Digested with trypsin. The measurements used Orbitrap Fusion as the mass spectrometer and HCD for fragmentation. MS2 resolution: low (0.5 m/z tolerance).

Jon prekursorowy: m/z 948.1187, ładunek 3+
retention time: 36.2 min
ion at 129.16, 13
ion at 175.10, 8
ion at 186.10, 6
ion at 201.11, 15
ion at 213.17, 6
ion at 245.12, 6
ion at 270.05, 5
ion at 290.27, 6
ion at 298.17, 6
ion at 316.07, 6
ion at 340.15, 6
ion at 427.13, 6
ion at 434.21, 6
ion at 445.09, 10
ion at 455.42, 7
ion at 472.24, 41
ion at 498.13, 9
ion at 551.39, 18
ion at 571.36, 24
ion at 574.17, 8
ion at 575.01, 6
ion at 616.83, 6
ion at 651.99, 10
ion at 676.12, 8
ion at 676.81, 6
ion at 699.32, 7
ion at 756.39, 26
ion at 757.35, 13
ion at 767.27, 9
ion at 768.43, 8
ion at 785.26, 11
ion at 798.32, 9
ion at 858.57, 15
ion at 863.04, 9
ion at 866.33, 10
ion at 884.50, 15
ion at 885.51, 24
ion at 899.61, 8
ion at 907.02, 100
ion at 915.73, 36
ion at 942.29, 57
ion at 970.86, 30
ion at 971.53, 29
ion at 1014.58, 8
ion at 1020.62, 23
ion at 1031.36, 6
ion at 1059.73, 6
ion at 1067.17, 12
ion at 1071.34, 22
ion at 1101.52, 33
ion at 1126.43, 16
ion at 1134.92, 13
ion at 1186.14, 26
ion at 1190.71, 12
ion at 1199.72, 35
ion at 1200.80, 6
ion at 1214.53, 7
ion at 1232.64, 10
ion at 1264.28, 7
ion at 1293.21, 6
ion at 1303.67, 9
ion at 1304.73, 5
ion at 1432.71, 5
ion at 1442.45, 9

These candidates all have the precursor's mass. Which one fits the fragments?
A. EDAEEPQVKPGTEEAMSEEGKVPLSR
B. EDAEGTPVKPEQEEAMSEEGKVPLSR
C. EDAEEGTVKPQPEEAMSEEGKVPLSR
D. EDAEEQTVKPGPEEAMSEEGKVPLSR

D: EDAEEQTVKPGPEEAMSEEGKVPLSR.

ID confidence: almost certain
Peak annotations: 907.02 y(17)^2+; 942.29 parent-H2O^3+; 472.24 y(4); 1199.72 y(22)^2+; 1101.52 y(10); 970.86 y(18)^2+; 756.39 y(7); 1186.14 b(22)^2+; 571.36 y(5); 885.51 y(8); 1020.62 y(19)^2+; 1071.34 y(20)^2+; 551.39 y(10)^2+; 858.57 y(16)^2+; 757.35 y(7) isotope; 1134.92 y(21)^2+; 1190.71 y(22)-H2O^2+; 785.26 b(7)-H2O; 1232.64 y(11); 445.09 b(4); 1303.67 y(12); 175.10 y(1); 1014.58 y(9); 574.17 b(5); 1214.53 y(11)-H2O; 1264.28 y(23)^2+; 699.32 y(6); 616.83 y(11)^2+; 427.13 b(4)-H2O; 298.17 b(3)-H2O; 316.07 b(3); 1432.71 y(13); 1304.73 y(12) isotope